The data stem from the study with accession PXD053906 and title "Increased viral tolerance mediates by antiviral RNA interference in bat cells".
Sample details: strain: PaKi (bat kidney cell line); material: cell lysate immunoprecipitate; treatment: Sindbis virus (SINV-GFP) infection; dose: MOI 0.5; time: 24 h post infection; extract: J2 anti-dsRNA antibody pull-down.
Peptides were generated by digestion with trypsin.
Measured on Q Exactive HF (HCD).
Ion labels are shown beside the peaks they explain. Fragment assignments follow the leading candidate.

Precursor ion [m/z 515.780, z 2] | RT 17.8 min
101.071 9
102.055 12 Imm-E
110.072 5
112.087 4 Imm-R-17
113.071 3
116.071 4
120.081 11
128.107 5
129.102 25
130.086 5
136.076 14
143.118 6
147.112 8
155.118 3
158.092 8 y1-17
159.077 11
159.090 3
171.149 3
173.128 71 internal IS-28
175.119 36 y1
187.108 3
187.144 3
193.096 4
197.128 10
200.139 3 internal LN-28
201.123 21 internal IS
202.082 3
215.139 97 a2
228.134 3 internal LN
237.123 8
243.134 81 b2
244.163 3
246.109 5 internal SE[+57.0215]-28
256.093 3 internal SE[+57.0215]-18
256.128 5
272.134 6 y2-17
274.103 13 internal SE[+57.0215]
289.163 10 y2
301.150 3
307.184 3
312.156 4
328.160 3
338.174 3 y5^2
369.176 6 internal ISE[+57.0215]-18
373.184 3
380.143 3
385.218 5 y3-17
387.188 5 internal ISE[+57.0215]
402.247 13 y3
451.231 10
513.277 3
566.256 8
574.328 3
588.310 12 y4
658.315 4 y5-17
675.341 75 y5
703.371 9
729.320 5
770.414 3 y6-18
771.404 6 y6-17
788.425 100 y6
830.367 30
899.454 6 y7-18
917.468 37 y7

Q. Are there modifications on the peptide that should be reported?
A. Yes, list carbamidomethylation on E5.

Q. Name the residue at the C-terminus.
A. Arginine [R].

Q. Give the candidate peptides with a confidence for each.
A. IEISE[+57.0215]LNR (confidence 90%)

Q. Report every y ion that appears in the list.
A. y1, y2, y3, y4, y5, y6 and y7.

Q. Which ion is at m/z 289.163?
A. Identity of m/z 289.163: y2 - the last 2 residues (NR), charge 1+.

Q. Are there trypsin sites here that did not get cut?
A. It has none.

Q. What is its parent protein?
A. Keratin, type II cytoskeletal 2 epidermal (KRT2, P35908, Homo sapiens), residues 394 to 401; the same sequence is also encoded elsewhere (other genes: 1).